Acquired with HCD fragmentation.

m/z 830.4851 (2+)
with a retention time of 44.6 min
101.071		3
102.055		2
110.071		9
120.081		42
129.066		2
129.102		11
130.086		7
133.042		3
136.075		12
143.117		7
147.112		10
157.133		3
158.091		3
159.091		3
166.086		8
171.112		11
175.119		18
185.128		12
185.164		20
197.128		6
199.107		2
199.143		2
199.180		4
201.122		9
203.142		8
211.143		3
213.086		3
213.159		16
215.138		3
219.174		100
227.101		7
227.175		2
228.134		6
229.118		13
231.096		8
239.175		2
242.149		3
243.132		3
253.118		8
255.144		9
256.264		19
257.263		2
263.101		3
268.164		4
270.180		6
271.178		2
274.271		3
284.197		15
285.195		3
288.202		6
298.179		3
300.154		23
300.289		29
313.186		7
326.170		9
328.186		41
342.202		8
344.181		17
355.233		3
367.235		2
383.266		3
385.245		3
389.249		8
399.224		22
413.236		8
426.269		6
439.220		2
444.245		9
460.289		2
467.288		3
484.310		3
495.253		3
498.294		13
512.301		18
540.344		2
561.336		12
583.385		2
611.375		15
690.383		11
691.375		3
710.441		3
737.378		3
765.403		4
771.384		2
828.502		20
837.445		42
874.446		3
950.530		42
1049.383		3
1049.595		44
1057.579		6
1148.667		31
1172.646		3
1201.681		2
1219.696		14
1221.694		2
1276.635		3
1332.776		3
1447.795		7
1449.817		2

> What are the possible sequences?
VLDLAVVLFETATLR
Assignment confidence: 99%
Lower-ranked matches: nothing close

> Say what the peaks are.
E immonium 102.06, F immonium 120.08, int. AV-28 143.12, int. LA-28 157.13, y1-17 158.09, int. AV 171.11, y1 175.12, int. LA 185.13, a2 185.16, int. TL-18 197.13, int. VV 199.14, int. LD-28 201.12, int. ET-18 213.09, b2 213.16, int. TL 215.14, int. LD 229.12, int. ET 231.10, int. AVV 270.18, y2-17 271.18, int. LAV 284.20, y2 288.20, int. DLA 300.15, b3 328.19, int. LDL 342.20, int. LAVV 383.27, y3 389.25, int. DLAV 399.22, int. LDLA 413.24, y4 460.29, a5 484.31, b5 512.30, y5 561.34, a6 583.39, b6 611.38, y6 690.38, b7 710.44, y7 837.45, y8 950.53, y9 1049.60, y10 1148.67, y11-18 1201.68, y11 1219.70, y12 1332.78

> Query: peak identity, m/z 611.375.
mz=611.375; ion=b6; description=the first 6 residues (VLDLAV), charge 1+

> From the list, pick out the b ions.
b2, b3, b5, b6 and b7.

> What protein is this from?
Endoplasmin (HSP90B1, P14625), residues 710 to 724.